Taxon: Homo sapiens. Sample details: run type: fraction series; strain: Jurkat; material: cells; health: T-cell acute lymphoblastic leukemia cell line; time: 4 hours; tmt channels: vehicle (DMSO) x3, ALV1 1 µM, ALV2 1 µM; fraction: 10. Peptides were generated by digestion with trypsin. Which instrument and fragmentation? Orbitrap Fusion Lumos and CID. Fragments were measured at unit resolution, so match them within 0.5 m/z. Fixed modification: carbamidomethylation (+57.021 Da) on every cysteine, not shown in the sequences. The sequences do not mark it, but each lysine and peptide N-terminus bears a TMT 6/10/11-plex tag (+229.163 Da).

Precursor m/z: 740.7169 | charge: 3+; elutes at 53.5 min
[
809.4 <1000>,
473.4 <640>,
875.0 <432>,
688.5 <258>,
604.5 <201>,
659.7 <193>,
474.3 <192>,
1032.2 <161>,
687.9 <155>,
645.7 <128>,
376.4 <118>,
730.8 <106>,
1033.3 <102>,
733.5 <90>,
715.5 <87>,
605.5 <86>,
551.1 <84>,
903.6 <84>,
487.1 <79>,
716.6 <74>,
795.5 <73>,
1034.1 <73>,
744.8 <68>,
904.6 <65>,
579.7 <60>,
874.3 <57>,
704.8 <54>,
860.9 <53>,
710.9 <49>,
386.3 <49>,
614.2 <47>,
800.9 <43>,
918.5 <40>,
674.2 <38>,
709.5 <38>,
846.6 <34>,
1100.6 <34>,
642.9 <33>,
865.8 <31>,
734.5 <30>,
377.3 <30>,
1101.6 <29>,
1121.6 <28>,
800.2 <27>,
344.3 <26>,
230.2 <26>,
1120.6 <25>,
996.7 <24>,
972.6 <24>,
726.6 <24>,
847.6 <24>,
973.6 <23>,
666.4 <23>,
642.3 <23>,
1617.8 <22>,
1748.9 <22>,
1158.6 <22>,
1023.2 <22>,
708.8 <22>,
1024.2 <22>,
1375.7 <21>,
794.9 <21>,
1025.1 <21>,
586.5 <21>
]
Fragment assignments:
y1: 376.4
y1 M+1: 377.3
b1: 386.3
y2: 473.4
y2 M+1: 474.3
b7^2+: 551.1
y3-H2O: 586.5
y3: 604.5
y3 M+1: 605.5
b9^2+: 659.7
b4-NH3: 666.4
b10^2+: 687.9
y4-H2O: 715.5
y4: 733.5
y4 M+1: 734.5
y5: 846.6
y5 M+1: 847.6
y6: 903.6
b6: 972.6
b7: 1100.6
b7 M+1: 1101.6
y8: 1120.6
Interpretation: RPVTCEQGCGLEMPK
Confidence: confident
Modifications: only the fixed ones
Theoretical neutral mass: 2219.1267 Da
Explained intensity: 39%
Protein: E3 ubiquitin-protein ligase NRDP1 (RNF41, Q9H4P4)
Location: 112-126
Observed mass: 2219.129 Da